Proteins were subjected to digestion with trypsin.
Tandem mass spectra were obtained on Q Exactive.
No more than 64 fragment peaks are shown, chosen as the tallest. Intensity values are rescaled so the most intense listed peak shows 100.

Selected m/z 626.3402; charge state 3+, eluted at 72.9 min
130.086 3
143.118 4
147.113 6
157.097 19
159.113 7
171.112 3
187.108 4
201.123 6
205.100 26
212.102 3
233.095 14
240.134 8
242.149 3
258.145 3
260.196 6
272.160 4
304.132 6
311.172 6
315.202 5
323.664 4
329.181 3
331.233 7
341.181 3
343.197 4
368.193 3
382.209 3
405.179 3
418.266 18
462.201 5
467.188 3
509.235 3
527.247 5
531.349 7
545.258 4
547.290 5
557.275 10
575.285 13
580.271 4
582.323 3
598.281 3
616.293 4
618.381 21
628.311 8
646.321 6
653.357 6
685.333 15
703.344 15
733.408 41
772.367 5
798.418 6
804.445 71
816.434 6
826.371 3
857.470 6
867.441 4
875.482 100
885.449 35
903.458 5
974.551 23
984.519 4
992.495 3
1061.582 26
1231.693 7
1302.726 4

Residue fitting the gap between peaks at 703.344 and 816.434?
The gap is 113.090, which matches leucine or isoleucine (L/I), residue mass 113.084.

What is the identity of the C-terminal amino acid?
Residue: lysine (K).

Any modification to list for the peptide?
No modifications to list.

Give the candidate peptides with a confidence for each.
1) TMATGIAGLSVAADSLSAIK (firm, 99%)

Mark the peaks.
m/z 875.482: y(9)
m/z 804.445: y(8)
m/z 733.408: y(7)
m/z 885.449: b(10)-H2O
m/z 1061.582: y(11)
m/z 205.100: a(2)
m/z 974.551: y(10)
m/z 618.381: y(6)
m/z 418.266: y(4)
m/z 703.344: b(8)
m/z 685.333: b(8)-H2O
m/z 233.095: b(2)
m/z 575.285: b(6)
m/z 557.275: b(6)-H2O
m/z 240.134: int(GLS-H2O)
m/z 628.311: b(7)-H2O
m/z 531.349: y(5)
m/z 1231.693: y(13)
m/z 159.113: int(SV-CO)
m/z 331.233: y(3)
m/z 304.132: b(3)
m/z 816.434: b(9)
m/z 857.470: y(9)-H2O
m/z 147.113: y(1)
m/z 798.418: b(9)-H2O
m/z 260.196: y(2)
m/z 201.123: y(4)-NH3++
m/z 646.321: b(7)
m/z 547.290: a(6)
m/z 903.458: b(10)
m/z 462.201: b(5)
m/z 143.118: int(GI-CO)
m/z 343.197: int(ATGI)
m/z 187.108: int(SV)
m/z 1302.726: y(14)
m/z 272.160: int(TGI)
m/z 984.519: b(11)-H2O
m/z 171.112: int(GI)
m/z 130.086: y(1)-NH3
m/z 405.179: b(4)
m/z 242.149: int(GIA)
m/z 329.181: int(AGLS)
m/z 258.145: int(GLS)

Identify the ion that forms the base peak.
The peak at m/z 875.482 comes from y(9), that is, the last 9 residues (AADSLSAIK), charge 1+.

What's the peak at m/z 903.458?
m/z 903.458 is due to b(10), that is, the first 10 residues (TMATGIAGLS), charge 1+.

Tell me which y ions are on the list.
y1, y2, y3, y4, y5, y6, y7, y8, y9, y10, y11, y13 and y14.

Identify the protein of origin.
Formate acetyltransferase (pflB, Q99WZ7), residues 516 to 535.